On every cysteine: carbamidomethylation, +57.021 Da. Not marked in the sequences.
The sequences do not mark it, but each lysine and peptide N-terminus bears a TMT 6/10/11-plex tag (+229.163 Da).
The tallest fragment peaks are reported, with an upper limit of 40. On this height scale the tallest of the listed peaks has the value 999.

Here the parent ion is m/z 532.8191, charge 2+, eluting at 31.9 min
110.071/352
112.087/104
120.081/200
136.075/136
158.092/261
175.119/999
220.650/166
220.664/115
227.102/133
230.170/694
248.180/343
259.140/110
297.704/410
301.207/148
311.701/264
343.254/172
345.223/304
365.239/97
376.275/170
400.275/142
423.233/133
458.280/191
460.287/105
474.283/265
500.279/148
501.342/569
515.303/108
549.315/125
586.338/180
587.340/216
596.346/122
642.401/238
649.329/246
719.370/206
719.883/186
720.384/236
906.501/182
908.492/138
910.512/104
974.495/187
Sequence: AVIEFTR
Conf.: 90%
Also possible: none in contention
Modified residues: only the fixed ones
Mass error: +0.7 ppm
Backbone bonds with an ion: 4 of 6
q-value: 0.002
Protein's organism: Oceanidesulfovibrio marinus
Specificity: one end was not made by the enzyme
Interpreted peaks:
110.071/352 none
112.087/104 immonium R-NH3
120.081/200 immonium F
136.075/136 none
158.092/261 y1-NH3
175.119/999 y1
220.650/166 none
220.664/115 none
227.102/133 none
230.170/694 whole tag
248.180/343 none
259.140/110 y2-NH3
297.704/410 none
301.207/148 b1
311.701/264 none
343.254/172 none
345.223/304 none
365.239/97 none
376.275/170 none
400.275/142 b2
423.233/133 y3
458.280/191 none
460.287/105 none
474.283/265 none
500.279/148 none
501.342/569 none
515.303/108 none
549.315/125 none
586.338/180 none
587.340/216 none
596.346/122 none
642.401/238 b4
649.329/246 none
719.370/206 none
719.883/186 none
720.384/236 none
906.501/182 none
908.492/138 none
910.512/104 none
974.495/187 none

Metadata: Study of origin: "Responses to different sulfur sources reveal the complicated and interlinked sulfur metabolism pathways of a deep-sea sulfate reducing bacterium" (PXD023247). This sample is of Oceanidesulfovibrio marinus origin. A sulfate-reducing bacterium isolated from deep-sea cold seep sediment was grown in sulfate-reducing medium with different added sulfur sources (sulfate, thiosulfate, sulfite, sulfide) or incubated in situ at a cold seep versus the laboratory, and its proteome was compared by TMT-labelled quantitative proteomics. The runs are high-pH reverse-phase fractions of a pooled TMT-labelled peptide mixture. The protease here was trypsin. Instrument: Q Exactive Plus, HCD.